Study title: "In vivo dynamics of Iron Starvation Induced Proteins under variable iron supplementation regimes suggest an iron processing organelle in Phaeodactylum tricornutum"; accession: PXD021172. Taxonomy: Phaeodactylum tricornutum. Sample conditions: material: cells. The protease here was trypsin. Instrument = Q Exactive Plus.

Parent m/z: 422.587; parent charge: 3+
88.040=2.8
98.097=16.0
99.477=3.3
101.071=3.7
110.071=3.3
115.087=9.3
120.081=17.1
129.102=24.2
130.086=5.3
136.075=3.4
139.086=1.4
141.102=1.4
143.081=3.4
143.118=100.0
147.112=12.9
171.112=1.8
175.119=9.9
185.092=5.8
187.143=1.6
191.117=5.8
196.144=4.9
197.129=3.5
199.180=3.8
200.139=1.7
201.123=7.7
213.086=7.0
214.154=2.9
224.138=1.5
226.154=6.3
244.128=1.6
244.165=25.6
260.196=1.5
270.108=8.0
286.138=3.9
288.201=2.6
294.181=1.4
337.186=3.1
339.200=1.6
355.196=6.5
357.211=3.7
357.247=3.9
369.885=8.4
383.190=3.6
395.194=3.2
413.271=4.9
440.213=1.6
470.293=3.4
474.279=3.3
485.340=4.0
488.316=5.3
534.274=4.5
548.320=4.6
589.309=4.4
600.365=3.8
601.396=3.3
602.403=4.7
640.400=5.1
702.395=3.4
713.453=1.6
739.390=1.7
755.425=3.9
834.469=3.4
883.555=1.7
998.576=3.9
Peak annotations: [(147.11, "y1 +K"), (244.17, "y2 +P"), (357.25, "y3 +L"), (485.34, "y4 +K"), (600.37, "y5 +D"), (713.45, "y6 +L"), (883.56, "y8 +GL"), (998.58, "y9 +D"), (548.32, "y10++ +P"), (171.11, "b1 +[+57.0215]-L"), (383.19, "b3 +PD"), (440.21, "b4 +G"), (129.10, "y1-H2O"), (130.09, "y1-NH3"), (226.15, "y2-H2O"), (143.12, "a1"), (355.20, "a3"), (185.09, "internal-PD-CO"), (213.09, "internal-PD"), (244.13, "internal-DK"), (270.11, "internal-PDG"), (286.14, "internal-DGL"), (357.21, "internal-LDK"), (470.29, "internal-LLDK"), (88.04, "imm D")]
Peptide: [+57.0215]-LPDGLLDKLPK
Chance of being right: 0.90
Alternatives: none
PTMs: carbamidomethylation on the N-terminus
Molecular formula: C58H100N14O17
Theoretical neutral mass: 1264.7391 Da
Matched intensity: 59%
Backbone bonds with an ion: 10 of 10
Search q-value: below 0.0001
Source protein: transketolase (PHATRDRAFT_29260, B7G5R3)
Protein positions: 337-347
Taxon: Phaeodactylum tricornutum
Measured neutral mass: 1264.739 Da